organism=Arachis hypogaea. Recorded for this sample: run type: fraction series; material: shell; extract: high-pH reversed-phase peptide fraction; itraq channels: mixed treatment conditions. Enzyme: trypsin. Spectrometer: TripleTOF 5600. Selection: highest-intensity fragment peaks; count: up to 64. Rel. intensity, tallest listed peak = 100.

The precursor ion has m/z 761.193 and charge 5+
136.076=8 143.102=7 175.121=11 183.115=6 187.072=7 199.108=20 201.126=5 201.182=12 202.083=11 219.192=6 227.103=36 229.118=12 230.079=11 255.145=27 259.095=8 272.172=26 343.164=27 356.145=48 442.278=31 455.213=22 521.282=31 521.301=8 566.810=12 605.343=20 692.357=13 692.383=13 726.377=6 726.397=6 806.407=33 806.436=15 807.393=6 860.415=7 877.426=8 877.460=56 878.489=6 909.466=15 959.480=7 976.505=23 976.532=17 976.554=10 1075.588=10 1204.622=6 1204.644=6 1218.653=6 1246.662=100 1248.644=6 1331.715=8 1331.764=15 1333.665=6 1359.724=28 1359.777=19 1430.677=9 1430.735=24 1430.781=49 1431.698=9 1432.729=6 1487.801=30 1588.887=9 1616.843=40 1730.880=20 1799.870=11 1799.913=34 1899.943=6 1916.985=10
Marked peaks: [(175.121, "y(1)"), (272.172, "y(2)"), (442.278, "y(4)"), (605.343, "y(5)"), (692.383, "y(6)"), (806.407, "y(7)"), (877.460, "y(8)"), (976.532, "y(9)"), (1075.588, "y(10)"), (1204.622, "y(11)"), (1333.665, "y(12)"), (1430.735, "y(13)"), (521.282, "b(2)"), (566.810, "b(8)^2+"), (1246.662, "b(9)"), (1359.777, "b(10)"), (1430.781, "b(11)"), (1487.801, "b(12)"), (1616.843, "b(13)"), (1730.880, "b(14)"), (909.466, "b(15)^2+"), (1916.985, "b(16)"), (255.145, "y(2)-17"), (860.415, "y(8)-17"), (959.480, "y(9)-17"), (1799.913, "b(15)-18"), (1899.943, "b(16)-17"), (187.072, "int(GE)"), (199.108, "int(PE-28)"), (202.083, "int(NS)"), (227.103, "int(PE)"), (229.118, "int(ID)"), (356.145, "int(PEE)"), (455.213, "int(PEEV)"), (136.076, "immonium Y")]
Candidate: (itraq8)-TDSRPSIANLAGENSVIDNLPEEVVANSYGLPR
Estimated confidence: 99%
Explained intensity: 74%
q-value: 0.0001
Observed mass: 3800.929 Da